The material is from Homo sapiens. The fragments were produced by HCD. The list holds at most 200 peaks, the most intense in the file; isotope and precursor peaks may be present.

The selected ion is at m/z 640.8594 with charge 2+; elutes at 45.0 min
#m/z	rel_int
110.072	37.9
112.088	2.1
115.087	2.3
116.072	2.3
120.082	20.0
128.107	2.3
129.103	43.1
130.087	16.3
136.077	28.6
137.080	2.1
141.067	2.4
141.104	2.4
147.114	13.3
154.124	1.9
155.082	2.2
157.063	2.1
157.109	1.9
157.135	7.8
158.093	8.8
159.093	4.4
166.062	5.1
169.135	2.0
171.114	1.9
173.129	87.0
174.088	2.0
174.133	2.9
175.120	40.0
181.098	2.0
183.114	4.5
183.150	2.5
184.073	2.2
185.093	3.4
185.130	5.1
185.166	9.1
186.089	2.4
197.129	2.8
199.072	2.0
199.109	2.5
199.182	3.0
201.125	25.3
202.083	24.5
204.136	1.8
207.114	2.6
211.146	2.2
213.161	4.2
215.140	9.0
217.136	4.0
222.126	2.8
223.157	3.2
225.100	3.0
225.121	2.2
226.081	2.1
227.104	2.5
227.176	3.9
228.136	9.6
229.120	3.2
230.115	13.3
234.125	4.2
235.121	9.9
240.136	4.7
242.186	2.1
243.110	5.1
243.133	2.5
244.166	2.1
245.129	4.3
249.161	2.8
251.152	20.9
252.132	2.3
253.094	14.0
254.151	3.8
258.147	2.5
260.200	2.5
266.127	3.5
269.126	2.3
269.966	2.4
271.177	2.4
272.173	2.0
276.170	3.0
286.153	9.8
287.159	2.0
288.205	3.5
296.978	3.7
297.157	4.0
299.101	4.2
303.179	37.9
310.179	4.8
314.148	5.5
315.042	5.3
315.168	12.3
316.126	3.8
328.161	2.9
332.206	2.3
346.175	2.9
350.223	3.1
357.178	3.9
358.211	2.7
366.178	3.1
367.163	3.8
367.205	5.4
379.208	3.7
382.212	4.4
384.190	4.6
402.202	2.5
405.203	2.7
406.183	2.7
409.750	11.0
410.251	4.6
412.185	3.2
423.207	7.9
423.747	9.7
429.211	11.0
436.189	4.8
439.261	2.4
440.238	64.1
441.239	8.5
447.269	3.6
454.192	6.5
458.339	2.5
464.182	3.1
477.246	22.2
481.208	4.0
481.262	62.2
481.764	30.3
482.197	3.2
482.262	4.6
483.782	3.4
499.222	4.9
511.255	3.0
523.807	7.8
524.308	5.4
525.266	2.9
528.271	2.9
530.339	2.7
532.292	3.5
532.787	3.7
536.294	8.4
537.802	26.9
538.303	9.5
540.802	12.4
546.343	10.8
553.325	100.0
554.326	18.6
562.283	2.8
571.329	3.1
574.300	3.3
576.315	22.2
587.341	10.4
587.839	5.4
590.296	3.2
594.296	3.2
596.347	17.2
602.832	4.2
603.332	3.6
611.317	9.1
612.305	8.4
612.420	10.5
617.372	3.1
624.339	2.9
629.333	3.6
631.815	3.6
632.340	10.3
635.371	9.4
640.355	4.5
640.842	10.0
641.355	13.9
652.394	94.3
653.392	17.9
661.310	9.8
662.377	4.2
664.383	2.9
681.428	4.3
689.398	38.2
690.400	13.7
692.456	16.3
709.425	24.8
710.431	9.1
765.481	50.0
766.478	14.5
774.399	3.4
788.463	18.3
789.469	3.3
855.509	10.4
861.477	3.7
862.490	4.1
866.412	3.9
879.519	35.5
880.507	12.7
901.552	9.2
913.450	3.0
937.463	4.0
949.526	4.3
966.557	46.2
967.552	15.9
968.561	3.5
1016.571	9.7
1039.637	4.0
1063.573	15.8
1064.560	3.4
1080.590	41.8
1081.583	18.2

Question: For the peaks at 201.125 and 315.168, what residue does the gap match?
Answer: Between the peaks lies a gap of 114.043, matching asparagine (N), for which the residue mass is 114.043.

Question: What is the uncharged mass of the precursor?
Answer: The expression (m/z − 1.00728) × 2 evaluates to 1279.704 Da.

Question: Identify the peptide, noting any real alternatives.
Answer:
  SLNSNLVLHQR, 99%

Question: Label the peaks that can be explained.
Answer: immonium H 110.072, immonium R-NH3 112.088, y1-H2O 157.109, y1-NH3 158.093, a2 173.129, int. NS-CO 174.088, a2 iso1 174.133, y1 175.120, b2-H2O 183.114, int. NS-H2O 184.073, int. LV-CO 185.166, b2 201.125, int. NS 202.083, int. LV 213.161, int. LH-CO 223.157, int. LN 228.136, int. LH 251.152, int. HQ 266.127, y2-NH3 286.153, y2-NH3 iso1 287.159, b3-H2O 297.157, y2 303.179, b3 315.168, int. NSN 316.126, int. VLH 350.223, b4-H2O 384.190, b4 402.202, y3-NH3 423.207, int. LNSN 429.211, y3 440.238, y3 iso1 441.239, b9-NH3++ 481.262, b9-NH3++ iso1 481.764, b9-NH3++ iso2 482.262, y8++ 483.782, b5-NH3 499.222, y9-NH3++ 532.292, y4-NH3 536.294, y9++ 540.802, y4 553.325, y4 iso1 554.326, b6-H2O 611.317, b6-NH3 612.305, b6 629.333, precursor-NH3++ 632.340, y5-NH3 635.371, y5 652.394, y5 iso1 653.392, y6 765.481, y6 iso1 766.478, y7-NH3 862.490, y7 879.519, y8-NH3 949.526, y8 966.557, y8 iso1 967.552, y8 iso2 968.561, y9-NH3 1063.573, y9 1080.590

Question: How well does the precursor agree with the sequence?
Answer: The error is +3.6 ppm, given a calculated m/z of 640.8571.

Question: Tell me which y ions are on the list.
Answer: y1, y2, y3, y4, y5, y6, y7, y8 and y9.

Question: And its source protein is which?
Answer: Zinc finger protein with KRAB and SCAN domains 1 (ZKSCAN1, P17029), residues 415 to 425.

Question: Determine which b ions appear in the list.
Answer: b2, b3, b4 and b6.